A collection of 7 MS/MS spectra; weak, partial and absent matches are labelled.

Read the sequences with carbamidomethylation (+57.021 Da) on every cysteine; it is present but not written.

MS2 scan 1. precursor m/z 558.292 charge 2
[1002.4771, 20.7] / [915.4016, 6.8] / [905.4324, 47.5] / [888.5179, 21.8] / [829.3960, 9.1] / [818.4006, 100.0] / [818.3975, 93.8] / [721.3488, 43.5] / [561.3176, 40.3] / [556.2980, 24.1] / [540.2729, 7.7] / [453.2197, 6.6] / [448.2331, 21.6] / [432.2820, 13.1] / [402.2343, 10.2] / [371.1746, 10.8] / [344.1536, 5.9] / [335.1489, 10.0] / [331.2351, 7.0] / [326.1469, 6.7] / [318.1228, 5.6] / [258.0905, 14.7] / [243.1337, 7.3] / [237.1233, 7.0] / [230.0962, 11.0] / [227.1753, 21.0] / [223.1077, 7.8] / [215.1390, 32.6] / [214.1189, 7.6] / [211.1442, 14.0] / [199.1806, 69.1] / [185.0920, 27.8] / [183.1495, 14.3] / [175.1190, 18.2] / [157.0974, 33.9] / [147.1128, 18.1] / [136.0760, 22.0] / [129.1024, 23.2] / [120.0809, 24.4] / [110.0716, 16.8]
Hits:
  IPSPCLICR, fairly high
Monoisotopic mass: 1114.5627 Da; Neutral mass: 1114.569 Da; Termini: one end was not made by the enzyme
Peak annotations:
[1002.4771, 20.7] (y8) / [915.4016, 6.8] (n/a) / [905.4324, 47.5] (y7) / [888.5179, 21.8] (n/a) / [829.3960, 9.1] (n/a) / [818.4006, 100.0] (y6) / [818.3975, 93.8] (n/a) / [721.3488, 43.5] (y5) / [561.3176, 40.3] (y4) / [556.2980, 24.1] (n/a) / [540.2729, 7.7] (n/a) / [453.2197, 6.6] (y7++) / [448.2331, 21.6] (y3) / [432.2820, 13.1] (n/a) / [402.2343, 10.2] (n/a) / [371.1746, 10.8] (int PCL) / [344.1536, 5.9] (n/a) / [335.1489, 10.0] (y2) / [331.2351, 7.0] (n/a) / [326.1469, 6.7] (n/a) / [318.1228, 5.6] (y2-NH3) / [258.0905, 14.7] (n/a) / [243.1337, 7.3] (n/a) / [237.1233, 7.0] (n/a) / [230.0962, 11.0] (n/a) / [227.1753, 21.0] (n/a) / [223.1077, 7.8] (n/a) / [215.1390, 32.6] (n/a) / [214.1189, 7.6] (n/a) / [211.1442, 14.0] (b2) / [199.1806, 69.1] (n/a) / [185.0920, 27.8] (n/a) / [183.1495, 14.3] (a2) / [175.1190, 18.2] (y1) / [157.0974, 33.9] (n/a) / [147.1128, 18.1] (n/a) / [136.0760, 22.0] (n/a) / [129.1024, 23.2] (n/a) / [120.0809, 24.4] (n/a) / [110.0716, 16.8] (n/a)

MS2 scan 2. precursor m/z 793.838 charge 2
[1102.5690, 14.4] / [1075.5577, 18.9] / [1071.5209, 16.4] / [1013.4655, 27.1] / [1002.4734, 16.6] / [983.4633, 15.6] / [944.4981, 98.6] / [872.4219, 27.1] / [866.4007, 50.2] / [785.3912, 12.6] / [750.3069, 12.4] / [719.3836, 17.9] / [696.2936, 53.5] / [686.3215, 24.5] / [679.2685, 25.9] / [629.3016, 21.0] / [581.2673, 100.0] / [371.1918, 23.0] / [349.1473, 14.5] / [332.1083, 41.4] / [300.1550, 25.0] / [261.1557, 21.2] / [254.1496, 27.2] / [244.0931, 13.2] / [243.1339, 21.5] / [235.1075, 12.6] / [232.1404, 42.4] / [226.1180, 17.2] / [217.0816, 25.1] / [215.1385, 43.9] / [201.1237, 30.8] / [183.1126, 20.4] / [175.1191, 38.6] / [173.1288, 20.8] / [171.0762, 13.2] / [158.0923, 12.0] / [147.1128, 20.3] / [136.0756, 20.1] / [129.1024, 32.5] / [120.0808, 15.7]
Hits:
  VTDVM[Oxidation]LCAGDMDGGK as its M+2 isotope, medium
Neutral mass: 1585.661 Da (M+2 peak)
Peak annotations:
[1102.5690, 14.4] (n/a) / [1075.5577, 18.9] (n/a) / [1071.5209, 16.4] (n/a) / [1013.4655, 27.1] (n/a) / [1002.4734, 16.6] (n/a) / [983.4633, 15.6] (n/a) / [944.4981, 98.6] (n/a) / [872.4219, 27.1] (n/a) / [866.4007, 50.2] (n/a) / [785.3912, 12.6] (n/a) / [750.3069, 12.4] (y8) / [719.3836, 17.9] (n/a) / [696.2936, 53.5] (n/a) / [686.3215, 24.5] (n/a) / [679.2685, 25.9] (y7) / [629.3016, 21.0] (n/a) / [581.2673, 100.0] (n/a) / [371.1918, 23.0] (n/a) / [349.1473, 14.5] (n/a) / [332.1083, 41.4] (n/a) / [300.1550, 25.0] (n/a) / [261.1557, 21.2] (y3) / [254.1496, 27.2] (n/a) / [244.0931, 13.2] (n/a) / [243.1339, 21.5] (n/a) / [235.1075, 12.6] (n/a) / [232.1404, 42.4] (n/a) / [226.1180, 17.2] (n/a) / [217.0816, 25.1] (n/a) / [215.1385, 43.9] (n/a) / [201.1237, 30.8] (b2) / [183.1126, 20.4] (b2-H2O) / [175.1191, 38.6] (n/a) / [173.1288, 20.8] (a2) / [171.0762, 13.2] (n/a) / [158.0923, 12.0] (n/a) / [147.1128, 20.3] (y1) / [136.0756, 20.1] (n/a) / [129.1024, 32.5] (y1-H2O) / [120.0808, 15.7] (n/a)

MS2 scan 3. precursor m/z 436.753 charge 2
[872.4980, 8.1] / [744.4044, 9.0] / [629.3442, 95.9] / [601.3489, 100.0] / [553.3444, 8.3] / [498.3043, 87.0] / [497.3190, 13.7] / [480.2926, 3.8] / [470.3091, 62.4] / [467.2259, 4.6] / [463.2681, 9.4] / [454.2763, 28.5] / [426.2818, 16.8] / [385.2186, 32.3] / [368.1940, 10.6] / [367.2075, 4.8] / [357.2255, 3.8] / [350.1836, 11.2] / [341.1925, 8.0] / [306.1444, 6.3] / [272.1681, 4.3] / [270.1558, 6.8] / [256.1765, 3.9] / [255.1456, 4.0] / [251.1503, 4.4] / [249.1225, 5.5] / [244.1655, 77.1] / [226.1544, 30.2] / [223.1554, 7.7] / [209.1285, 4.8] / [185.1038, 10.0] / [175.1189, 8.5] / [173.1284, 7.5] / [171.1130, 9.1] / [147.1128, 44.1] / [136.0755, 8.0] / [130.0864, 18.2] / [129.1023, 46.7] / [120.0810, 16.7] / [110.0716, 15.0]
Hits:
  [Formyl]-RVTIMPK, medium
  RVT[Formyl]IMPK, very low
The peaks do not settle the modification site.
Neutral mass: 871.491 Da
Peak annotations under the best match:
[872.4980, 8.1] (precursor) / [744.4044, 9.0] (n/a) / [629.3442, 95.9] (b5) / [601.3489, 100.0] (a5) / [553.3444, 8.3] (n/a) / [498.3043, 87.0] (b4) / [497.3190, 13.7] (n/a) / [480.2926, 3.8] (b4-H2O) / [470.3091, 62.4] (a4) / [467.2259, 4.6] (n/a) / [463.2681, 9.4] (n/a) / [454.2763, 28.5] (n/a) / [426.2818, 16.8] (n/a) / [385.2186, 32.3] (b3) / [368.1940, 10.6] (b3-NH3) / [367.2075, 4.8] (b3-H2O) / [357.2255, 3.8] (a3) / [350.1836, 11.2] (n/a) / [341.1925, 8.0] (n/a) / [306.1444, 6.3] (n/a) / [272.1681, 4.3] (n/a) / [270.1558, 6.8] (n/a) / [256.1765, 3.9] (a2) / [255.1456, 4.0] (n/a) / [251.1503, 4.4] (n/a) / [249.1225, 5.5] (n/a) / [244.1655, 77.1] (y2) / [226.1544, 30.2] (y2-H2O) / [223.1554, 7.7] (n/a) / [209.1285, 4.8] (n/a) / [185.1038, 10.0] (b1) / [175.1189, 8.5] (n/a) / [173.1284, 7.5] (n/a) / [171.1130, 9.1] (n/a) / [147.1128, 44.1] (y1) / [136.0755, 8.0] (n/a) / [130.0864, 18.2] (y1-NH3) / [129.1023, 46.7] (y1-H2O) / [120.0810, 16.7] (n/a) / [110.0716, 15.0] (n/a)

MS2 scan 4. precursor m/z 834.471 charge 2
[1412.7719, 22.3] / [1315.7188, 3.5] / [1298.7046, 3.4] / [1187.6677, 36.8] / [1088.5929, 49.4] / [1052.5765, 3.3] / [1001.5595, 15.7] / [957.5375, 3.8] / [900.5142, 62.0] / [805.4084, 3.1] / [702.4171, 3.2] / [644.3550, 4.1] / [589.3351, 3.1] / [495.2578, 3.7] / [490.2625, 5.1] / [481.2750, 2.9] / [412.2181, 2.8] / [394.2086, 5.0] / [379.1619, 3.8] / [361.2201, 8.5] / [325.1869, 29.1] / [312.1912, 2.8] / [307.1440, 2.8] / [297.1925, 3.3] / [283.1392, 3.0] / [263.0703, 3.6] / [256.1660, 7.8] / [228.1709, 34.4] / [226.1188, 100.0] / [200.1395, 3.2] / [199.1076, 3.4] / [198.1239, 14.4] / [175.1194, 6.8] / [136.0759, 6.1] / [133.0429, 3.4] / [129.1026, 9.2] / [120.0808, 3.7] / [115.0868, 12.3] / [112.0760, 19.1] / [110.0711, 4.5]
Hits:
  K[Formyl]VPQVSTPTLVEVSR, low
  [Formyl]-KVPQVSTPTLVEVSR, low
The peaks do not settle the modification site.
Neutral mass: 1666.927 Da
Peak annotations under the best match:
[1412.7719, 22.3] (y13) / [1315.7188, 3.5] (y12) / [1298.7046, 3.4] (y12-NH3) / [1187.6677, 36.8] (y11) / [1088.5929, 49.4] (y10) / [1052.5765, 3.3] (n/a) / [1001.5595, 15.7] (y9) / [957.5375, 3.8] (n/a) / [900.5142, 62.0] (y8) / [805.4084, 3.1] (n/a) / [702.4171, 3.2] (y6) / [644.3550, 4.1] (n/a) / [589.3351, 3.1] (y5) / [495.2578, 3.7] (n/a) / [490.2625, 5.1] (y4) / [481.2750, 2.9] (b4) / [412.2181, 2.8] (int PQVS) / [394.2086, 5.0] (n/a) / [379.1619, 3.8] (n/a) / [361.2201, 8.5] (y3) / [325.1869, 29.1] (int VPQ) / [312.1912, 2.8] (int PTL) / [307.1440, 2.8] (n/a) / [297.1925, 3.3] (n/a) / [283.1392, 3.0] (n/a) / [263.0703, 3.6] (n/a) / [256.1660, 7.8] (b2) / [228.1709, 34.4] (a2) / [226.1188, 100.0] (int PQ) / [200.1395, 3.2] (n/a) / [199.1076, 3.4] (int TP) / [198.1239, 14.4] (int PQ-CO) / [175.1194, 6.8] (y1) / [136.0759, 6.1] (n/a) / [133.0429, 3.4] (n/a) / [129.1026, 9.2] (a1) / [120.0808, 3.7] (n/a) / [115.0868, 12.3] (n/a) / [112.0760, 19.1] (n/a) / [110.0711, 4.5] (n/a)

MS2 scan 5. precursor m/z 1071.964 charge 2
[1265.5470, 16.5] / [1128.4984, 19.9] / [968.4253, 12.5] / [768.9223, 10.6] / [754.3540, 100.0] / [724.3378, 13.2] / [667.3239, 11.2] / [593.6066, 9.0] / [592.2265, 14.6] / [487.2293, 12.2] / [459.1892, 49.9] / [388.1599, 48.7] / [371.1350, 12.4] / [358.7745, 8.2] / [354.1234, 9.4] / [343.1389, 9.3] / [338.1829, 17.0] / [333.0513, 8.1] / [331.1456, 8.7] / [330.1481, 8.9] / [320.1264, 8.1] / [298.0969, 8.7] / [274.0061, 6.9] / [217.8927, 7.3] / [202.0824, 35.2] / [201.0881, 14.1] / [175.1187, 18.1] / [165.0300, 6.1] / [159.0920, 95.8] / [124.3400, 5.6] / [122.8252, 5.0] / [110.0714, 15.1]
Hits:
  SNWVM[Oxidation]TAAHCVDSPMTYR as its M+1 isotope, high
Monoisotopic mass: 2140.9129 Da; Neutral mass: 2141.913 Da (M+1 peak)
Peak annotations:
[1265.5470, 16.5] (y10) / [1128.4984, 19.9] (n/a) / [968.4253, 12.5] (n/a) / [768.9223, 10.6] (n/a) / [754.3540, 100.0] (y6) / [724.3378, 13.2] (n/a) / [667.3239, 11.2] (y5) / [593.6066, 9.0] (n/a) / [592.2265, 14.6] (n/a) / [487.2293, 12.2] (b4) / [459.1892, 49.9] (n/a) / [388.1599, 48.7] (b3) / [371.1350, 12.4] (b3-NH3) / [358.7745, 8.2] (n/a) / [354.1234, 9.4] (n/a) / [343.1389, 9.3] (n/a) / [338.1829, 17.0] (y2) / [333.0513, 8.1] (n/a) / [331.1456, 8.7] (n/a) / [330.1481, 8.9] (int PMT) / [320.1264, 8.1] (int M[Oxidation]TA) / [298.0969, 8.7] (int HC) / [274.0061, 6.9] (n/a) / [217.8927, 7.3] (n/a) / [202.0824, 35.2] (b2) / [201.0881, 14.1] (n/a) / [175.1187, 18.1] (y1) / [165.0300, 6.1] (n/a) / [159.0920, 95.8] (immonium W) / [124.3400, 5.6] (n/a) / [122.8252, 5.0] (n/a) / [110.0714, 15.1] (immonium H)

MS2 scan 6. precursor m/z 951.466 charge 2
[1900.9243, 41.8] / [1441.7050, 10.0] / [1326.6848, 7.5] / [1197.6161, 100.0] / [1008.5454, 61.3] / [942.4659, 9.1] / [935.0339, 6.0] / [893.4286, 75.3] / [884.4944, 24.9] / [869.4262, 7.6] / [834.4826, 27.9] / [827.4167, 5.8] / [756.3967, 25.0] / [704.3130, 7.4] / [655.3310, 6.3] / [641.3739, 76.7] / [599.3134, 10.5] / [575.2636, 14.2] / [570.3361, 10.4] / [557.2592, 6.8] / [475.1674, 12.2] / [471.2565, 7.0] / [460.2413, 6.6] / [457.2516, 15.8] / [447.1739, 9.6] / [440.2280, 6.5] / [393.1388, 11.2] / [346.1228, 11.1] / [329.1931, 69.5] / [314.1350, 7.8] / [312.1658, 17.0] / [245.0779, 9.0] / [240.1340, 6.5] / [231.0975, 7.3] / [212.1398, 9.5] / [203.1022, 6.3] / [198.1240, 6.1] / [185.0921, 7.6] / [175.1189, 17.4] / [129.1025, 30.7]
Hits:
  KTTEDEPSEKDALQPGR as its M+1 isotope, high
Monoisotopic mass: 1899.9174 Da; Neutral mass: 1900.917 Da (M+1 peak)
Peak annotations:
[1900.9243, 41.8] (precursor) / [1441.7050, 10.0] (y13) / [1326.6848, 7.5] (n/a) / [1197.6161, 100.0] (y11) / [1008.5454, 61.3] (n/a) / [942.4659, 9.1] (precursor-NH3++) / [935.0339, 6.0] (n/a) / [893.4286, 75.3] (n/a) / [884.4944, 24.9] (y8) / [869.4262, 7.6] (n/a) / [834.4826, 27.9] (n/a) / [827.4167, 5.8] (n/a) / [756.3967, 25.0] (y7) / [704.3130, 7.4] (b6) / [655.3310, 6.3] (y12-NH3++) / [641.3739, 76.7] (y6) / [599.3134, 10.5] (y11++) / [575.2636, 14.2] (b5) / [570.3361, 10.4] (y5) / [557.2592, 6.8] (b5-H2O) / [475.1674, 12.2] (int TEDE) / [471.2565, 7.0] (n/a) / [460.2413, 6.6] (b4) / [457.2516, 15.8] (y4) / [447.1739, 9.6] (int TTED) / [440.2280, 6.5] (y4-NH3) / [393.1388, 11.2] (n/a) / [346.1228, 11.1] (int TED) / [329.1931, 69.5] (y3) / [314.1350, 7.8] (int EPS) / [312.1658, 17.0] (y3-NH3) / [245.0779, 9.0] (int ED) / [240.1340, 6.5] (n/a) / [231.0975, 7.3] (int TE) / [212.1398, 9.5] (b2-H2O) / [203.1022, 6.3] (int TT) / [198.1240, 6.1] (n/a) / [185.0921, 7.6] (int PS) / [175.1189, 17.4] (y1) / [129.1025, 30.7] (n/a)

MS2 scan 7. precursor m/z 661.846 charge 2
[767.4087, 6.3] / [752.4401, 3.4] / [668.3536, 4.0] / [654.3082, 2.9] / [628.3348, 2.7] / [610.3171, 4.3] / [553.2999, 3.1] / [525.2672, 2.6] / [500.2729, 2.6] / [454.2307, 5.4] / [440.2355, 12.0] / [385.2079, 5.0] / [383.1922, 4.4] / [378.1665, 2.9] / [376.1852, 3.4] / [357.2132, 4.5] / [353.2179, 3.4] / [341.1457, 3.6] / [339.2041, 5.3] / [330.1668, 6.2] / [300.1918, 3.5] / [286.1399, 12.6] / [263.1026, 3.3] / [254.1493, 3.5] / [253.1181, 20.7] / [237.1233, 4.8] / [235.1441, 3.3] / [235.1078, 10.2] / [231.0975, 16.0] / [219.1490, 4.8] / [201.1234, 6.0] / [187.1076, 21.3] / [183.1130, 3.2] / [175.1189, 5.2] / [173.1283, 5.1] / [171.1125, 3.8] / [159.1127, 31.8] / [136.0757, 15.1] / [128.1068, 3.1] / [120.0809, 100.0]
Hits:
  SVLGDVGITEVFS, medium
Neutral mass: 1321.677 Da
Peak annotations:
[767.4087, 6.3] (n/a) / [752.4401, 3.4] (n/a) / [668.3536, 4.0] (n/a) / [654.3082, 2.9] (n/a) / [628.3348, 2.7] (b7) / [610.3171, 4.3] (b7-H2O) / [553.2999, 3.1] (b6-H2O) / [525.2672, 2.6] (n/a) / [500.2729, 2.6] (n/a) / [454.2307, 5.4] (b5-H2O) / [440.2355, 12.0] (n/a) / [385.2079, 5.0] (int VLGD) / [383.1922, 4.4] (n/a) / [378.1665, 2.9] (n/a) / [376.1852, 3.4] (int EVF) / [357.2132, 4.5] (b4) / [353.2179, 3.4] (n/a) / [341.1457, 3.6] (n/a) / [339.2041, 5.3] (b4-H2O) / [330.1668, 6.2] (int TEV) / [300.1918, 3.5] (b3) / [286.1399, 12.6] (int LGD) / [263.1026, 3.3] (n/a) / [254.1493, 3.5] (n/a) / [253.1181, 20.7] (y2) / [237.1233, 4.8] (n/a) / [235.1441, 3.3] (n/a) / [235.1078, 10.2] (y2-H2O) / [231.0975, 16.0] (int TE) / [219.1490, 4.8] (n/a) / [201.1234, 6.0] (n/a) / [187.1076, 21.3] (b2) / [183.1130, 3.2] (n/a) / [175.1189, 5.2] (n/a) / [173.1283, 5.1] (n/a) / [171.1125, 3.8] (int LG) / [159.1127, 31.8] (a2) / [136.0757, 15.1] (n/a) / [128.1068, 3.1] (n/a) / [120.0809, 100.0] (immonium F)

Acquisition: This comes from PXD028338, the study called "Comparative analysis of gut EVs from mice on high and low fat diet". In terms of species, the sample is from Mus musculus. Sample conditions: material: small intestine-derived extracellular vesicles; treatment: high-fat diet; extract: ultracentrifugation and sucrose cushion EV pellet. Protein cleavage by trypsin. Data were collected on Q Exactive HF.